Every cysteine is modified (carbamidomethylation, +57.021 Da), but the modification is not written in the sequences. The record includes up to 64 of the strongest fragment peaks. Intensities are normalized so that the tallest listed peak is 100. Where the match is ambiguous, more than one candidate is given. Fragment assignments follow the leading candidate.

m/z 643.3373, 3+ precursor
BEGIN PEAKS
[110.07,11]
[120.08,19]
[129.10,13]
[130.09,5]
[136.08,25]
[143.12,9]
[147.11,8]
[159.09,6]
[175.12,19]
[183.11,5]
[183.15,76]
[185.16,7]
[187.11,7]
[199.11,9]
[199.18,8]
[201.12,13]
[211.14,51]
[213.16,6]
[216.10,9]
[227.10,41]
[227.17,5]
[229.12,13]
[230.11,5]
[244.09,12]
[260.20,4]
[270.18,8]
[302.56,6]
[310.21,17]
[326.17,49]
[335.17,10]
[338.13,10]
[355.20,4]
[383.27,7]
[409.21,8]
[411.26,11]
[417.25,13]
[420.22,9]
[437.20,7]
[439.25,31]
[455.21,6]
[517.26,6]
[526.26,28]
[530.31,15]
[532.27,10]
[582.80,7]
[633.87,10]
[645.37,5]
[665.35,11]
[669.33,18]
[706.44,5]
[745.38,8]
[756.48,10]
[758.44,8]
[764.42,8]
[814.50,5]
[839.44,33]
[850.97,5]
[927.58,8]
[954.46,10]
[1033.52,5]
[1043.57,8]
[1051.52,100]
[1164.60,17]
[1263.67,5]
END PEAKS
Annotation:
175.12  y1
417.25  y3
532.27  y4
669.33  y5
335.17  y5++
839.44  y7
420.22  y7++
954.46  y8
1051.52  y9
526.26  y9++
1164.60  y10
582.80  y10++
1263.67  y11
745.38  y13++
211.14  b2
310.21  b3
439.25  b4
665.35  b6
764.42  b7
517.26  y9-H2O++
183.15  a2
411.26  a4
185.16  internal IV-CO
199.11  internal EP-CO
201.12  internal VE-CO
213.16  internal IV
227.10  internal EP
229.12  internal VE
326.17  internal VEP
455.21  internal VEPE
110.07  imm(H)
Top candidate: PIVEPEVLPDGIHDLER [0.90]
Modified residues: none
Chemical formula: C86H138N22O28
Monoisotopic mass: 1927.0051 Da
Precursor error: -7.8 ppm
Share of listed intensity explained: 71%
Species: Tenebrio molitor
Measured neutral mass: 1926.990 Da
Specificity: one end was not made by the enzyme

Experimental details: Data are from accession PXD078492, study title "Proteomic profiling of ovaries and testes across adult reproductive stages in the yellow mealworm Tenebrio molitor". Source species: Tenebrio molitor. Sample conditions: material: ovary; time: 1 days post-eclosion. The proteins underwent trypsin digestion. Precursors were fragmented using HCD; instrument: Q Exactive HF.